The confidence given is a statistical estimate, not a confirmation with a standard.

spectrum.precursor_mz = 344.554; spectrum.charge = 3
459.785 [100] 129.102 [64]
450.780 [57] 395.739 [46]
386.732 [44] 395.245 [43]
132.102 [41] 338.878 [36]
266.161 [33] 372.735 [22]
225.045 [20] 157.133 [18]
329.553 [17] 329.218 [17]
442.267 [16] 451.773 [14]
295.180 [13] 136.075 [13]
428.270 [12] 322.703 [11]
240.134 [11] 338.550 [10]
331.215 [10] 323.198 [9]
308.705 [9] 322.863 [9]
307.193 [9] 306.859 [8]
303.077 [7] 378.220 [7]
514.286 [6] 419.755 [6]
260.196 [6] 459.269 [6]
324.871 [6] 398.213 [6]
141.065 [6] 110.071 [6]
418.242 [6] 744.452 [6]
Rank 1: RFARLQKL
Probability correct: 99%
Chemical formula: C47H82N16O10
Calculated mass: 1030.6400 Da
Identified fragments:
b7++ 450.780
b6++ 386.732
y1 132.102
precursor-NH3+++ 338.878
b4++ 266.161
b7-NH3++ 442.267
b5++ 322.703
precursor-H2O+++ 338.550
b6-NH3++ 378.220
b4-NH3 514.286
y2 260.196

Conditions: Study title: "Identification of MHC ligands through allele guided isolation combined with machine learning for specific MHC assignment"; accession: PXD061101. The biological source of the sample is Homo sapiens. The study tests how the acetonitrile concentration used to elute MHC class I ligands from C18 cartridges changes which ligands are recovered, including modified peptides and allele-specific ligands. Immunoprecipitated MHC eluates from one cell line lysate were split and eluted with 5%, 20%, 35%, 50% acetonitrile or a sequential mix. The data also support a new MHC class I ligand prediction algorithm. Conditions of this sample: strain: LP-1; material: cell line MHC class I immunopeptides; extract: 50% acetonitrile C18 elution. The samples were not digested with a protease. Acquisition details: instrument Q Exactive, fragmentation HCD.